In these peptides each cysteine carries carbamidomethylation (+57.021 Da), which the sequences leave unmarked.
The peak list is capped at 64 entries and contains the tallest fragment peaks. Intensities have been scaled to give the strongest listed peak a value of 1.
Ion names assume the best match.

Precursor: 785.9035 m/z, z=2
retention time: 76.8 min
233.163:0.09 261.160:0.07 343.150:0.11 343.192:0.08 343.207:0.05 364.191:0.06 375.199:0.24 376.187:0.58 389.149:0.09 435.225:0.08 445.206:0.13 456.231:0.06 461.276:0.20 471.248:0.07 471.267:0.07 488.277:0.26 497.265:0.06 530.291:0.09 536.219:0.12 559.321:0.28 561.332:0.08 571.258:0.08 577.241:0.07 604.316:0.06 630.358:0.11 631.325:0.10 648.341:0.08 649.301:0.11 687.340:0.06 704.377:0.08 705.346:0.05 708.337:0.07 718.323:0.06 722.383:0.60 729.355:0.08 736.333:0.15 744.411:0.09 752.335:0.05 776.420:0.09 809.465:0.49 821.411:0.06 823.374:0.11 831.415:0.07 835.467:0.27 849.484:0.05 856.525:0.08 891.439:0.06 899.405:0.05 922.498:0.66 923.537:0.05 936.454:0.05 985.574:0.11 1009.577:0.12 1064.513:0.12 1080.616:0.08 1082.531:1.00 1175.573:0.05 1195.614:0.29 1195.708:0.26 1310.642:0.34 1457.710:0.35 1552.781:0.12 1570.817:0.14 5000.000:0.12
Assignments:
  375.199 y3
  488.277 y4
  559.321 y5
  722.383 y6
  835.467 y7
  922.498 y8
  1082.531 y9
  1195.614 y10
  1457.710 y12
  729.355 y12++
  261.160 b2
  376.187 b3
  649.301 b5
  736.333 b6
  1310.642 b11
  1064.513 y9-H2O
  718.323 b6-H2O
  233.163 a2
  708.337 a6
  389.149 internal DIC
  435.225 internal SLYA
  461.276 internal LYAI
  536.219 internal FDIC
Best match: IFDICSLYAINNK
Match confidence: 0.50
Other candidates: LFDICSLYAINNK, 0.50

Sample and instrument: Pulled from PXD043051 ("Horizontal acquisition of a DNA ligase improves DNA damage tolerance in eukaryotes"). The origin of the sample is Adineta vaga. Recorded for this sample: material: whole animal soluble protein extract. The protease here was trypsin. Run on timsTOF Pro.